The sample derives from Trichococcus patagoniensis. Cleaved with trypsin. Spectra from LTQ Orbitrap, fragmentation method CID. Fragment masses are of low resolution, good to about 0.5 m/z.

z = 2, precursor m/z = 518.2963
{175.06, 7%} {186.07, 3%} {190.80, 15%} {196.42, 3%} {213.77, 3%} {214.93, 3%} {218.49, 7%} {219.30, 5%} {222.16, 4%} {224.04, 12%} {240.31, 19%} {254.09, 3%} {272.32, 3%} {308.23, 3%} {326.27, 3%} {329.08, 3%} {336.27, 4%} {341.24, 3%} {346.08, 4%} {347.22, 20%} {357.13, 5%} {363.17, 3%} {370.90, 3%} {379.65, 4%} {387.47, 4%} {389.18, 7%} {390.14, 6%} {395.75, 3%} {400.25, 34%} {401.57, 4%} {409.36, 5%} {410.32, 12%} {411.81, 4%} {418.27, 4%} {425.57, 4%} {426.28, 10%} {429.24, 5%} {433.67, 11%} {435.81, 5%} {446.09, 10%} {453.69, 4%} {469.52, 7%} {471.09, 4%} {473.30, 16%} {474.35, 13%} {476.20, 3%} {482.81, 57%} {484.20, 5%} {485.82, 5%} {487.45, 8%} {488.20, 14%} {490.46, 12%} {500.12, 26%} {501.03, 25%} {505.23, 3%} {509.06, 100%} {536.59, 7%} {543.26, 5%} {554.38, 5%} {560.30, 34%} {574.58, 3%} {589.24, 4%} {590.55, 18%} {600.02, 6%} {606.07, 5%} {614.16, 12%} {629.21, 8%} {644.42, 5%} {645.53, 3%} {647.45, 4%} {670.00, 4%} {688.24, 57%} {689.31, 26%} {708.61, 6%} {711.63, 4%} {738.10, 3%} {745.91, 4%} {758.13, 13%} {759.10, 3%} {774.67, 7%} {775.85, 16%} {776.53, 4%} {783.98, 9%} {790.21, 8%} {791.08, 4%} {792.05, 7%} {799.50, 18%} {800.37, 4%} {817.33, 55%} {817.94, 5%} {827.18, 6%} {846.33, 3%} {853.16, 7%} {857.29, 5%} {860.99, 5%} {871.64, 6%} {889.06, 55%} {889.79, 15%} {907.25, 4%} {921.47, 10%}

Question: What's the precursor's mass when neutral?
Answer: By the relation M = (m/z − 1.00728) × 2, M is 1034.578 Da.

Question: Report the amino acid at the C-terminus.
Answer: Lysine, symbol K.

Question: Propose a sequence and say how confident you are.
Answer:
1. AFEKNVSLK, 99%

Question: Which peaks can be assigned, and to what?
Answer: 347.22 y3, 400.25 y7-H2O++, 429.24 y4-NH3, 446.09 y4, 476.20 b4, 482.81 y8++, 509.06 prec-H2O++, 560.30 y5, 688.24 y6, 799.50 y7-H2O, 817.33 y7

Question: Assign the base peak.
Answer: m/z 509.06 = prec-H2O++; the whole peptide after loss of water.